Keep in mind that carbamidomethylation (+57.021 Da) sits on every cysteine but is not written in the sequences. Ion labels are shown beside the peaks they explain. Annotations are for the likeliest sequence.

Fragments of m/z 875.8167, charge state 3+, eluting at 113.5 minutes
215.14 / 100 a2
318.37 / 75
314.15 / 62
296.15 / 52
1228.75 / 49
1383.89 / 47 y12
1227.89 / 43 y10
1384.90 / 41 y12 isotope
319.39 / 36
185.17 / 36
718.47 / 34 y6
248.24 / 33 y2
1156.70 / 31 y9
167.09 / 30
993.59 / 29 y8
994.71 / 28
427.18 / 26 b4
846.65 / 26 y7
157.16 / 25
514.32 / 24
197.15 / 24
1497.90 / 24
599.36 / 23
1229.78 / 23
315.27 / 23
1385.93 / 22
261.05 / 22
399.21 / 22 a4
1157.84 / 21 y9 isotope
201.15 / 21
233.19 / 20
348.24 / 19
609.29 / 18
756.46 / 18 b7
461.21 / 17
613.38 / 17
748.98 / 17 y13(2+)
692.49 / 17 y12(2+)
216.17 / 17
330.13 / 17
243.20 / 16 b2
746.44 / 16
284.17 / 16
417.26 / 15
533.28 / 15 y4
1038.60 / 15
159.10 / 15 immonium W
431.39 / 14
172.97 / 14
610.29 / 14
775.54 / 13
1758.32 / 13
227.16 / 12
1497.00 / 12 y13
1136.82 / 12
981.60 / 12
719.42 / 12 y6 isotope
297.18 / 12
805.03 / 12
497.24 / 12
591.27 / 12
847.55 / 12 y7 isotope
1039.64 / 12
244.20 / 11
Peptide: ELPSEISIFLLGVAYFKGQWVTK
Probability: 99%
Mods: none; Molecular formula: C127H193N27O33; Theoretical neutral mass: 2624.4254 Da; Error: +1.1 ppm; Matched intensity: 38%; Bond coverage: 12 of 22; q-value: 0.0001; Residues the ladder does not order: E1-L2, P3-S4, E5-S7, I8-L10, G12-V13, G18-Q19, W20-V21, T22-K23

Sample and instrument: Protease: trypsin. For these spectra the fragmentation method was HCD. Low-resolution MS/MS; allow 0.5 m/z on fragment masses.